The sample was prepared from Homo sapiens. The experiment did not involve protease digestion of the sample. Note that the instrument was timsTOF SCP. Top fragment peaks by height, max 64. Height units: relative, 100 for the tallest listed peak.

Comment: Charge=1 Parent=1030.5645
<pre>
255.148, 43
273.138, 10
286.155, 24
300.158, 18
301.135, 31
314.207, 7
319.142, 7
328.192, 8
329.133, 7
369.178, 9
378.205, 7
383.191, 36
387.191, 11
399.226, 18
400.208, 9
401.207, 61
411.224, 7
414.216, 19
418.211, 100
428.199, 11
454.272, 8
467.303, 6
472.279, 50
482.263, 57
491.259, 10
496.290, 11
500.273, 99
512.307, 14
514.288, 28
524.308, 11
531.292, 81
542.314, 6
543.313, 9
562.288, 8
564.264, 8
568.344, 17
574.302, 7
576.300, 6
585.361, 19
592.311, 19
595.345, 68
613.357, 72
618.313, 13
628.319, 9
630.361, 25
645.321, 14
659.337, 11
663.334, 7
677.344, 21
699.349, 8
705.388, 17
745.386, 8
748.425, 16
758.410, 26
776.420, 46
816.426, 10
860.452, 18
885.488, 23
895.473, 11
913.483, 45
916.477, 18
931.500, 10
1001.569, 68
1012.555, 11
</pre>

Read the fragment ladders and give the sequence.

Precursor (1+) at m/z 1030.5645: neutral mass 1029.557 Da.

y-ion ladder, read starting at the C-terminus, from H2O plus a proton (19.018):
y2 255.148: +236.130 = a gap (could be H + V, in either order)
y3 418.211: +163.063 = Y
y4 531.292: +113.081 = L/I
y5 630.361: +99.069 = V
y6 745.386: +115.025 = D
y7 816.426: +71.040 = A
What remains between the final y ion and the whole peptide (MH+)? 214.14 = a gap (could be L/I + T, in either order)

The b ladder begins at 1.007 (a proton) and is read from the N-terminus:
b? 401.207: +400.200 = an open gap
b? 500.273: +99.066 = V
b? 613.357: +113.084 = L/I
b? 776.420: +163.063 = Y
b? 913.483: +137.063 = H
How far from the last b ion to MH+ minus water? 99.07 = V

What the steps support is [214.14]ADVLYHV; they leave the rest open. Read L as L or I.

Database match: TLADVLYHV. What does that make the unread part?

Gap 214.14 -> TL (214.132)
Peptide mass: 1029.549 Da (calculated).

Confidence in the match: very strong, 99%
Labelled peaks: 255.148 y2 | 273.138 int. YH-CO | 300.158 int. LAD | 301.135 int. YH | 328.192 int. DVL | 383.191 b4-H2O | 399.226 int. LADV | 401.207 b4 | 414.216 int. LYH | 418.211 y3 | 472.279 a5 | 482.263 b5-H2O | 491.259 int. DVLY | 500.273 b5 | 531.292 y4 | 585.361 a6 | 595.345 b6-H2O | 613.357 b6 | 630.361 y5 | 745.386 y6 | 748.425 a7 | 758.410 b7-H2O | 776.420 b7 | 816.426 y7 | 885.488 a8 | 895.473 b8-H2O | 913.483 b8 | 1012.555 p-H2O